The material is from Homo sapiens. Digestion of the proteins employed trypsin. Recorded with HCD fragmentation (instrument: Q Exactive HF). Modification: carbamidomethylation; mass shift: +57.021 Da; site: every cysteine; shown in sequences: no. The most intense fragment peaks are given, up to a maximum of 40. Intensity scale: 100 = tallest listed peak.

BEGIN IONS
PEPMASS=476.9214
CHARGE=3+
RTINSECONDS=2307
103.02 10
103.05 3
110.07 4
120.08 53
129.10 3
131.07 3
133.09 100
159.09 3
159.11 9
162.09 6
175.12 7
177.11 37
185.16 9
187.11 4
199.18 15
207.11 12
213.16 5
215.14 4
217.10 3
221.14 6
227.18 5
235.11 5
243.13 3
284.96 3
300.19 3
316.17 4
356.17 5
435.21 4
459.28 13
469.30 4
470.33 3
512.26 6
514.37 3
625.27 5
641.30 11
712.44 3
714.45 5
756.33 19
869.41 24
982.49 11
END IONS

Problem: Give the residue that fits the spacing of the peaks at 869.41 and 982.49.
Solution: The observed gap, 113.08, agrees with the residue mass of leucine or isoleucine (L/I), 113.08.

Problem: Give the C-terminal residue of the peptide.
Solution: Arginine [R].

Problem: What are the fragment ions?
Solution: H immonium (110.07) | F immonium (120.08) | y(1) (175.12) | a(2) (207.11) | b(2)-H2O (217.10) | b(2) (235.11) | SVI internal (300.19) | b(3)-H2O (316.17) | y(7)++ (435.21) | y(4) (512.26) | y(5) (641.30) | y(6) (756.33) | y(7) (869.41) | y(8) (982.49)

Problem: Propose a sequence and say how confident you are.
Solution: FSVIILDEAHER
Confidence: 99%
Also possible: none

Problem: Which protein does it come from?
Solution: Probable ATP-dependent RNA helicase DHX40 (DHX40, Q8IX18), residues 167 to 178.

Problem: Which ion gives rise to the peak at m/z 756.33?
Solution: Ion y(6) is the peak at m/z 756.33: the last 6 residues (DEAHER), charge 1+.